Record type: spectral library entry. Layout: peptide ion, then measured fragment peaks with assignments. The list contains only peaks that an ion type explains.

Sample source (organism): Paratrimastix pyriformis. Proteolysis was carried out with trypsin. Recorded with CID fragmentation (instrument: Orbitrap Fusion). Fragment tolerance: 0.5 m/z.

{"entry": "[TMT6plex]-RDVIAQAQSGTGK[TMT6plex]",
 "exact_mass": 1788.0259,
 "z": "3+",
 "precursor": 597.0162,
 "mz_values": [556.35, 678.53, 456.82, 492.39, 433.28, 534.23, 628.41, 877.60, 806.37, 983.59, 912.47, 501.34, 376.26, 386.16, 784.42, 707.44, 696.40, 713.36, 573.34, 434.27, 403.82, 913.61, 984.75, 807.39, 1111.61, 535.35],
 "intensity_values": [100, 90, 37, 34, 30, 19, 19, 11, 11, 11, 9, 7, 7, 6, 6, 5, 5, 5, 5, 4, 3, 3, 3, 3, 3, 2],
 "assignment": ["b8 2+", "y5", "b6 2+", "b7 2+", "y2", "y3", "b10 2+", "y7", "y6", "b7", "b6", "b2", "y1", "b1", "b5", "b12 2+", "b4-NH3", "b4", "y4-H2O", "y2 isotope", "y6 2+", "b6 isotope", "b7 isotope", "y6 isotope", "b8", "y3 isotope"]}
Match probability: 0.99

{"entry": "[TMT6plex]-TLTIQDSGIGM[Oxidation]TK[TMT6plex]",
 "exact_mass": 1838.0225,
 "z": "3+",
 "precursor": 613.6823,
 "mz_values": [681.59, 579.89, 514.38, 1045.65, 477.24, 376.25, 732.45, 523.40, 624.43, 658.46, 1158.70, 786.44, 599.46, 570.93, 341.28, 397.77, 988.56, 606.37, 901.56, 451.39, 312.80, 545.31, 377.11, 1046.68, 460.80, 478.17, 1159.68, 591.38, 1215.61, 672.83, 851.41, 485.79, 444.26, 1027.57],
 "intensity_values": [100, 64, 43, 41, 36, 31, 29, 23, 21, 16, 15, 13, 13, 12, 9, 9, 9, 9, 9, 7, 6, 6, 6, 6, 5, 4, 4, 4, 4, 4, 4, 4, 3, 3],
 "assignment": ["y4 or b11 2+", "b9 2+", "b8-H2O 2+", "b8", "y2", "y1", "b12 2+", "b8 2+", "y3", "b4", "b9", "b5", "b10-H2O 2+", "b9-H2O 2+", "y4 2+", "y5 2+", "b7", "y3-H2O", "b6", "b6 2+", "y3 2+", "b3", "y1 isotope", "b8 isotope", "y7-H2O 2+", "y2 isotope", "b9 isotope", "y9 2+", "b10", "b11-H2O 2+", "y6", "b7-H2O 2+", "b2", "b8-H2O"]}
Match probability: 0.99